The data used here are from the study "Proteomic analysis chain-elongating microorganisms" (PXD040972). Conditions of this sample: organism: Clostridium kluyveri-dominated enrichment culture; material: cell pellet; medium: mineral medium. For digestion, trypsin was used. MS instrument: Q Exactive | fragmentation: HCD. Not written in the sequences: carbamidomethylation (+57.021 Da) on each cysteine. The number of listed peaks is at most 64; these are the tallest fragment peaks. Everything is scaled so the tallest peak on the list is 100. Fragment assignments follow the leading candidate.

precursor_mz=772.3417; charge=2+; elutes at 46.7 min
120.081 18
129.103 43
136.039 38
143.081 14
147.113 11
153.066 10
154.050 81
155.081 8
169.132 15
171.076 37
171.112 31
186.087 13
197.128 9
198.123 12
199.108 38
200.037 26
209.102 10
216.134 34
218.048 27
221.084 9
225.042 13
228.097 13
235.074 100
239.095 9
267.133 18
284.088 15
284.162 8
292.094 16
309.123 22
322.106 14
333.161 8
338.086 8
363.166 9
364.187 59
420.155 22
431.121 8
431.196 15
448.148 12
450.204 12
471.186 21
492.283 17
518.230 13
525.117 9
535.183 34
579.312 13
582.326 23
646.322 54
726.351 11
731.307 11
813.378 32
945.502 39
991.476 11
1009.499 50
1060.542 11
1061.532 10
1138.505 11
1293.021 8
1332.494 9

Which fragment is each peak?
267.133 (y2); 364.187 (y3); 492.283 (y4); 579.312 (y5); 726.351 (y6); 813.378 (y7); 1009.499 (y9); 235.074 (b2); 292.094 (b3); 420.155 (b4); 535.183 (b5); 731.307 (b7); 945.502 (y9-CH4SO); 991.476 (y9-H2O); 171.076 (b2-CH4SO); 228.097 (b3-CH4SO); 471.186 (b5-CH4SO); 284.162 (int(PVS)); 322.106 (int(SM[+15.9949]S)); 363.166 (int(M[+15.9949]SK)); 431.196 (int(PVSM[+15.9949])); 448.148 (int(M[+15.9949]GQD)); 450.204 (int(SM[+15.9949]SK)); 518.230 (int(PVSM[+15.9949]S)); 646.322 (int(PVSM[+15.9949]SK)); 120.081 (immonium F)

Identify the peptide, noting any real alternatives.
SM[+15.9949]GQDPVSM[+15.9949]SKPTF
Est. probability: 99%